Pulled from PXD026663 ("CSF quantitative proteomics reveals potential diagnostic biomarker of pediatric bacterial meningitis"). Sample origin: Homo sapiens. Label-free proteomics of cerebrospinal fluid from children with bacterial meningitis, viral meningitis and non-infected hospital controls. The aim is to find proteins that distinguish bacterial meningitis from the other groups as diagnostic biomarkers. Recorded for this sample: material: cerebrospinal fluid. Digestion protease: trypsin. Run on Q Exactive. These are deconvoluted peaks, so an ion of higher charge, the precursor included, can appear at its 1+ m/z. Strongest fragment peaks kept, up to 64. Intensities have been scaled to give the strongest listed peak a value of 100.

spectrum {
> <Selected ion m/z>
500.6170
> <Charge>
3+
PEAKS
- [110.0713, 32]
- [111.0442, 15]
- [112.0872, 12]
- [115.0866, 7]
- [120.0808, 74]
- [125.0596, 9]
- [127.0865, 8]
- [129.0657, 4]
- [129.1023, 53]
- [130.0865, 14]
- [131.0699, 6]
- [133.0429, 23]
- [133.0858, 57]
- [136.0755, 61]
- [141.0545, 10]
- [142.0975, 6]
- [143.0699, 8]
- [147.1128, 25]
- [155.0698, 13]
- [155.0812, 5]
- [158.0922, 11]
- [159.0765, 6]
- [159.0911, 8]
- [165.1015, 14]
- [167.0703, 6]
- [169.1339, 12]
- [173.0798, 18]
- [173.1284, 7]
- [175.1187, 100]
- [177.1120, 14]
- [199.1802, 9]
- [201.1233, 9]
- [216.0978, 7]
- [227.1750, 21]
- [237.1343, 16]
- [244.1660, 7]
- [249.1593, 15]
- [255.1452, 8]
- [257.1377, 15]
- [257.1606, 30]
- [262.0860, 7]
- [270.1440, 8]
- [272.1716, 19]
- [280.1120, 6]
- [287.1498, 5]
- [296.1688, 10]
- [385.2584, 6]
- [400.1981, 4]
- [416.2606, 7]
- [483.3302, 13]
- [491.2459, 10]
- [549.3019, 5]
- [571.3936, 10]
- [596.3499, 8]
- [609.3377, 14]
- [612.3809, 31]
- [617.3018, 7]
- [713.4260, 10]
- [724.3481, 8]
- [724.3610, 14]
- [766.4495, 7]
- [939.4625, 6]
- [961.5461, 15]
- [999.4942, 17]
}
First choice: [Carbamidomethyl]-TKGLC[Carbamidomethyl]VATPVQLR
Reliability: moderate
Not ruled out: TK[Carbamidomethyl]GLC[Carbamidomethyl]VATPVQLR [very weak]
The fragments leave the site open.
Measured neutral mass: 1498.829 Da
Explained peaks (first sequence):
175.1187 y1
416.2606 y3
612.3809 y5
713.4260 y6
159.0765 b1
617.3018 b5
158.0922 y1-NH3
766.4495 y7-H2O
270.1440 b2-NH3
112.0872 imm. R-NH3
133.0429 imm. C(cam)